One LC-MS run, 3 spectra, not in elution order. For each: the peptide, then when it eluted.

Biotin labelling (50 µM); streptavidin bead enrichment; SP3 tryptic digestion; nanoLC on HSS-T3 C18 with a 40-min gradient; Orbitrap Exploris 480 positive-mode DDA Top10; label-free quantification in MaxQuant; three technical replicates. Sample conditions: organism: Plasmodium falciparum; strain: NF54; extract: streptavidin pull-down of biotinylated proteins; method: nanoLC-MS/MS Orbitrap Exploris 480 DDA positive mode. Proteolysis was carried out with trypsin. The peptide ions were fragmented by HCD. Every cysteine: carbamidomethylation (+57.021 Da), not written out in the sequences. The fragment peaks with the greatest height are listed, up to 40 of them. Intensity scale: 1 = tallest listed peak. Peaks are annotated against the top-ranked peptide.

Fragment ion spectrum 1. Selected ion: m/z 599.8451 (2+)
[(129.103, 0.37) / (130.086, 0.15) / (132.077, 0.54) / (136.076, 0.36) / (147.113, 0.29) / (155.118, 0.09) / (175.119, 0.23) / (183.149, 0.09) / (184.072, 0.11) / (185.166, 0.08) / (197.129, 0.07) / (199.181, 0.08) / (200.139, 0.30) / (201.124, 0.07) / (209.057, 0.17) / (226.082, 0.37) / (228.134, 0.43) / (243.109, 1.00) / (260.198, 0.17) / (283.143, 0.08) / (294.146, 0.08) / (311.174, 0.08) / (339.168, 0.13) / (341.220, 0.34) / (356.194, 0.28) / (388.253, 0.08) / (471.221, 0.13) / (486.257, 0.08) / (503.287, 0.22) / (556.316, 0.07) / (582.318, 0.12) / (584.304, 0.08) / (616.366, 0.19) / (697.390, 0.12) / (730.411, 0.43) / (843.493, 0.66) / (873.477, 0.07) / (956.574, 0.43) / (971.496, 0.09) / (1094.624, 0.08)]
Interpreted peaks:
147.113 → y1 +K
260.198 → y2 +I
388.253 → y3 +Q
503.287 → y4 +D
616.366 → y5 +L
730.411 → y6 +N
843.493 → y7 +I
956.574 → y8 +I
243.109 → b2 +NQ
356.194 → b3 +I
129.103 → y1-H2O
130.086 → y1-NH3
486.257 → y4-NH3
226.082 → b2-NH3
339.168 → b3-NH3
200.139 → IN-CO internal
228.134 → IN internal
341.220 → IIN internal
471.221 → NLDQ internal
Proposed sequence: NQIINLDQIK
Confidence: 99%
Eluted at 29.7 min

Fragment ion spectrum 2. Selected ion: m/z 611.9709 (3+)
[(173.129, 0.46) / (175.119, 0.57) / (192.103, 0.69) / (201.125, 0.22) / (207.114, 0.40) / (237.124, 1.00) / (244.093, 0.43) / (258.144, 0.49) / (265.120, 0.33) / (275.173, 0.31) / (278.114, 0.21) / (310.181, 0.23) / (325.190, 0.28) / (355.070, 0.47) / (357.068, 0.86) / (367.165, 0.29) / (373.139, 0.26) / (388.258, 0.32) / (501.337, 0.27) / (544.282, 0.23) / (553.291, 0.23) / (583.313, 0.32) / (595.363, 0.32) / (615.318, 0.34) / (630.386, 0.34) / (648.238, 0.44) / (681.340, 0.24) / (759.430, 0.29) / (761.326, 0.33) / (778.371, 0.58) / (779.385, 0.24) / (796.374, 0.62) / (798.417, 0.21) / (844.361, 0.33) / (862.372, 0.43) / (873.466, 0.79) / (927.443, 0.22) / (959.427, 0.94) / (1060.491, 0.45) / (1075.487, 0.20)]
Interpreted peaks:
275.173 → y2 +QK
388.258 → y3 +L
501.337 → y4 +I
630.386 → y5 +E
759.430 → y6 +E
873.466 → y7 +N
648.238 → b5
761.326 → b6 +I
862.372 → b7 +T
1075.487 → b9 +VN
258.144 → y2-NH3
844.361 → b7-H2O
373.139 → NEE internal
Proposed sequence: CEKDDITVNEEILQK
Confidence: 99%
Eluted at 24.9 min

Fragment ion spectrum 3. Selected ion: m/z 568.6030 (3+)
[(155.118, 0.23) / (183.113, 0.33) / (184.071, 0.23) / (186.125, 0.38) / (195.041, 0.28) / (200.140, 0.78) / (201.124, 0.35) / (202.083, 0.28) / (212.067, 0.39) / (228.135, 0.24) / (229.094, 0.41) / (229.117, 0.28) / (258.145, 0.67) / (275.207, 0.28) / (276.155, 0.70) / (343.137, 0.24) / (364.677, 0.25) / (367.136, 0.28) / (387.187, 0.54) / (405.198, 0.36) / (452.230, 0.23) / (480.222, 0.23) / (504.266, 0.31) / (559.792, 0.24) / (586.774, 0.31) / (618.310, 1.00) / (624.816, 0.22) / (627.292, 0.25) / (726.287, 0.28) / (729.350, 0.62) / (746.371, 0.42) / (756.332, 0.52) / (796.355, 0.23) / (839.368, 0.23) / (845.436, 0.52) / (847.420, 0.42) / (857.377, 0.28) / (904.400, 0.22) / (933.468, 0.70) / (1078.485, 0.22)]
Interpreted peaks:
276.155 → y2 +EK
405.198 → y3 +E
504.266 → y4 +V
618.310 → y5 +N
746.371 → y6 +Q
847.420 → y7 +T
229.117 → b2 +LD
480.222 → b4 +NH
627.292 → b5 +F
756.332 → b6 +E
857.377 → b7 +T
258.145 → y2-H2O
387.187 → y3-H2O
729.350 → y6-NH3
364.677 → y6-H2O^2
839.368 → b7-H2O
201.124 → a2
367.136 → DNH internal
Proposed sequence: LDNHFETTQNVEEK
Confidence: 99%
Eluted at 18.6 min